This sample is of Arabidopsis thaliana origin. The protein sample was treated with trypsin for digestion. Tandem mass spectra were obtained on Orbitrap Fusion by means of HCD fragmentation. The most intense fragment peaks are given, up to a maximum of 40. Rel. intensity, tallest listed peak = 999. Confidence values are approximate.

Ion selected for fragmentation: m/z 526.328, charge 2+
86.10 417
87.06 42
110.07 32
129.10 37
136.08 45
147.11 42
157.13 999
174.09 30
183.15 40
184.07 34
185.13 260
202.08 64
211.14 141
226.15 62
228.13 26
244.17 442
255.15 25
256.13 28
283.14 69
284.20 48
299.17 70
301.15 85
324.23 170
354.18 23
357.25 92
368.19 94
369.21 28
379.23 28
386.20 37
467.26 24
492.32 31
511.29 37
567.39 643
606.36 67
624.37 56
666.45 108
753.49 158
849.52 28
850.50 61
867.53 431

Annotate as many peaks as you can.
86.10 imm(L/I)
87.06 imm(N)
129.10 y1-H2O+
147.11 y1+
157.13 a2+
174.09 NS-CO internal
183.15 PL-CO internal
184.07 NS-H2O internal
185.13 b2+
202.08 NS internal
211.14 PL internal
226.15 y2-H2O+
228.13 IN internal
244.17 y2+
283.14 NSV-H2O internal
284.20 y5++
299.17 b3+
301.15 NSV internal
324.23 PLL internal
357.25 y3+
368.19 b4-H2O+
386.20 b4+
467.26 b5-H2O+
567.39 y5+
666.45 y6+
753.49 y7+
849.52 y8-H2O+
850.50 y8-NH3+
867.53 y8+

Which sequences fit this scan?
AINSVPLLPK
Certainty: 0.99

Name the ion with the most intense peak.
Ion a2+ is the peak at m/z 157.13: the first 2 residues (AI), charge 1+, minus CO.